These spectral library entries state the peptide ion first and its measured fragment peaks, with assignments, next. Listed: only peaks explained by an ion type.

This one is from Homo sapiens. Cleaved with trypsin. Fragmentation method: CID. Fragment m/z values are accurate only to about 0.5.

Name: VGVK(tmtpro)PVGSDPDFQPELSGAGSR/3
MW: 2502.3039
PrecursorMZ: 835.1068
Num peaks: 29
442.73 46 b6++
447.20 38 y5
534.25 85 y6
572.33 771 b9++
647.30 110 y7
678.35 218 b11++
680.83 109 y13++
688.48 218 b4
689.40 45 b4 M+1
751.92 83 b12++
802.41 89 y21+++
815.94 323 b13++
873.45 999 y9
874.39 253 y9 M+1
908.42 89 y18++
929.48 40 b15++
984.44 52 y10-NH3
1001.54 148 y10
1002.48 40 y10 M+1
1143.63 159 b9
1144.63 70 b9 M+1
1148.57 262 y11
1149.53 113 y11 M+1
1174.08 66 y20++
1343.65 44 y13-NH3
1360.66 777 y13
1361.62 377 y13 M+1
1475.66 37 y14
1619.74 51 y16
Estimated confidence: 0.99

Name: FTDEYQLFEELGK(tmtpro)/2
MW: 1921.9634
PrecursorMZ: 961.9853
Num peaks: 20
451.29 507 y1
452.30 112 y1 M+1
508.37 999 y2
509.32 326 y2 M+1
621.44 448 y3
622.39 227 y3 M+1
750.44 394 y4
751.42 247 y4 M+1
879.50 619 y5
897.37 280 b7
898.40 167 b7 M+1
1026.56 404 y6
1044.43 234 b8
1139.62 180 y7
1173.44 153 b9
1267.68 99 y8
1285.50 116 b10-NH3
1302.52 109 b10
1398.61 217 b11-NH3
1415.66 235 b11
Estimated confidence: 0.99